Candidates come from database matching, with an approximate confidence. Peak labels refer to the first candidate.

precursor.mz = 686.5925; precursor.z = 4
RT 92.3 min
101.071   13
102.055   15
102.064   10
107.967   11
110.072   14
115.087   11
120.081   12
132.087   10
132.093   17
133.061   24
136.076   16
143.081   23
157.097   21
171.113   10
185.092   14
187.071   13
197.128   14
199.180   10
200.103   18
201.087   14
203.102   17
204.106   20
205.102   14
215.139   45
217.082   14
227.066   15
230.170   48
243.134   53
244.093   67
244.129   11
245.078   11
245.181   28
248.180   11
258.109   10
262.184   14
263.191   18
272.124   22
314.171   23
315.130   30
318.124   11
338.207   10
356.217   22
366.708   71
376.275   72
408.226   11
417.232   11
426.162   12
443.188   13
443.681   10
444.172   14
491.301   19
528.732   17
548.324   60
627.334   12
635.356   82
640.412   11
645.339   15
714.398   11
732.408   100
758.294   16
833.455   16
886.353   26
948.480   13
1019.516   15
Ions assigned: 376.28 -> y1, 491.30 -> y2, 548.32 -> y3, 635.36 -> y4, 732.41 -> y5, 366.71 -> y5++, 833.46 -> y6, 417.23 -> y6++, 948.48 -> y7, 1019.52 -> y8, 244.09 -> b2, 315.13 -> b3, 443.19 -> b4, 758.29 -> b7, 886.35 -> b8, 714.40 -> y5-H2O, 408.23 -> y6-H2O++, 227.07 -> b2-NH3, 426.16 -> b4-NH3, 115.09 -> int. AA-CO, 143.08 -> int. AA, 157.10 -> int. PS-CO, 171.11 -> int. VA, 185.09 -> int. PS, 187.07 -> int. DA, 200.10 -> int. QA, 201.09 -> int. AE, 215.14 -> int. EI-CO, 217.08 -> int. DT, 243.13 -> int. EI, 245.08 -> int. ED, 258.11 -> int. QE, 272.12 -> int. AAE, 314.17 -> int. AEI, 338.21 -> int. EIL-H2O, 356.22 -> int. EIL, 444.17 -> int. AQED, 101.07 -> Q immonium, 102.06 -> E immonium, 230.17 -> intact tag
Candidate peptides: {"DQAQEDAQVAAEILEIADTPSGDK[+229.1629]": "99%"}
Mods: a TMT 6/10/11-plex tag on K24
Elemental formula: C112[13C]4H188N29[15N]O46
Calculated monoisotopic mass: 2742.3399 Da
Explained intensity: 76%
Bonds covered: 13 of 23
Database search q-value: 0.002
Taxon: Mus musculus

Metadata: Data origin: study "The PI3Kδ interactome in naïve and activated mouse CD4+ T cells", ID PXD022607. Species of origin: Mus musculus. Sample conditions: material: CD4+ T cell blasts; extract: streptavidin affinity purification; mixed: p110δ-AviTag vs control pull-down, unstimulated vs TCR-stimulated. The proteins underwent trypsin digestion. For these measurements the instrument was Q Exactive Plus and fragmentation was done by HCD.